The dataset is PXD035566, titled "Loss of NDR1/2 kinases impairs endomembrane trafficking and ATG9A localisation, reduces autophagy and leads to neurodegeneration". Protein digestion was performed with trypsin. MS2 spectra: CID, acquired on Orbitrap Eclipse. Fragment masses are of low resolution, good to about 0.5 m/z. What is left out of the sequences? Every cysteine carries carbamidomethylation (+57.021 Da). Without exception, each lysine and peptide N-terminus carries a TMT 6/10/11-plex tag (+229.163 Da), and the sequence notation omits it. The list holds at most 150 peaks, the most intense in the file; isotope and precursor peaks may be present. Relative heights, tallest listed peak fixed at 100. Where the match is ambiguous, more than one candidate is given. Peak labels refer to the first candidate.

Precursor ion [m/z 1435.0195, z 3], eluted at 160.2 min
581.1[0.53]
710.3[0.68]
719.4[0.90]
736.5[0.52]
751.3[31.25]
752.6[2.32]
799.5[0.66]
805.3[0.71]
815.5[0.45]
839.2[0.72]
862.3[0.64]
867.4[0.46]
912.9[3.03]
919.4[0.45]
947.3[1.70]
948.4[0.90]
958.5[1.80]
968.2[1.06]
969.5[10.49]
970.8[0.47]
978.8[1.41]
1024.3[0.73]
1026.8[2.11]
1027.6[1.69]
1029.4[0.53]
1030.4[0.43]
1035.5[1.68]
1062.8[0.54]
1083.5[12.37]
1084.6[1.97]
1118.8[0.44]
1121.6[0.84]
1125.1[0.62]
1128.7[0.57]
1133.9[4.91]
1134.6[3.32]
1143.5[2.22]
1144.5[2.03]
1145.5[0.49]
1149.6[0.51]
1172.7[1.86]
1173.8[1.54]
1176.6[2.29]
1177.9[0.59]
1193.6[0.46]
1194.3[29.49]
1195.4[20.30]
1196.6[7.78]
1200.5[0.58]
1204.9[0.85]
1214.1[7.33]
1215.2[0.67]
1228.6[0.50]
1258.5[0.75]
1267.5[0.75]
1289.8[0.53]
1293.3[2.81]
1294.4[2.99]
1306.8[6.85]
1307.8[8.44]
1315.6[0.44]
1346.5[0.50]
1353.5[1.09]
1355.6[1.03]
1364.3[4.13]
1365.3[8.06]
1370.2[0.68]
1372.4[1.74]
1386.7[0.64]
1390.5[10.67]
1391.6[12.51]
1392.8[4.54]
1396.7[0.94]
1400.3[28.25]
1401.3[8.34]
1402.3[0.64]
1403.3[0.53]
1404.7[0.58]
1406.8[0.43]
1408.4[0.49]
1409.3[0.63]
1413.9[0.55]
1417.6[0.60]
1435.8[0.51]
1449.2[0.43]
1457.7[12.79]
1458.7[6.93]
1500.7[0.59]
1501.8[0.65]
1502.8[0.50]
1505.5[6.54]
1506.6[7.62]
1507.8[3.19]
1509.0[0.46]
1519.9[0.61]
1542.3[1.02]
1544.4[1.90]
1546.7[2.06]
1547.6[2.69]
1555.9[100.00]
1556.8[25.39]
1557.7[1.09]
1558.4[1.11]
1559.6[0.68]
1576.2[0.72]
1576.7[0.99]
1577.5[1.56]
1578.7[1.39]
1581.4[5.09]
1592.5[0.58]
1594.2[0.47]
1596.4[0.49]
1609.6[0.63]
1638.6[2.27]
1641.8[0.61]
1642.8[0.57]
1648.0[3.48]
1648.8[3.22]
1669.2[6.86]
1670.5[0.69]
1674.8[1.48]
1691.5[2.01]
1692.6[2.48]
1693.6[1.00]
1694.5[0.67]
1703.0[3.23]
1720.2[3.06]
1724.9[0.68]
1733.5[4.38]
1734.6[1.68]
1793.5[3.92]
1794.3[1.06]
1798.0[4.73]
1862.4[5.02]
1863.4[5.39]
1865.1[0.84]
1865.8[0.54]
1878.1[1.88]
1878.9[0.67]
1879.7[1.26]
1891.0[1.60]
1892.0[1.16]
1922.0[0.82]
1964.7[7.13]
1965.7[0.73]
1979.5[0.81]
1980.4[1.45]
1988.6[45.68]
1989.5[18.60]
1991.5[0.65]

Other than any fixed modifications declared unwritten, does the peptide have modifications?
No modification to report.

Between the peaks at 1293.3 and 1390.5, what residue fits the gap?
Gap of 97.2 observed, consistent with residue mass 97.1 for proline (P).

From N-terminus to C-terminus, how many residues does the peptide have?
34 amino acid residues.

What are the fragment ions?
* 1194.3 = y11
* 1293.3 = y12 +V
* 1390.5 = y13 +P
* 1505.5 = y14 +D
* 1691.5 = y16 +DA
* 1143.5 = b8
* 751.3 = b9++ +K
* 969.5 = b13++
* 1026.8 = b14++ +D
* 1083.5 = b15++ +I
* 1133.9 = b16++ +T
* 1306.8 = b18++ +CW
* 1364.3 = b19++ +D
* 1457.7 = b21++ +AD
* 1391.6 = b20-NH3++
* 1144.5 = b8 isotope
* 1195.4 = y11 isotope
* 1506.6 = y14 isotope
* 1692.6 = y16 isotope

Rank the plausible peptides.
VPPPVFYNKPPEIDITCWDADPVPEEEEGFEGGD
P(correct): 0.99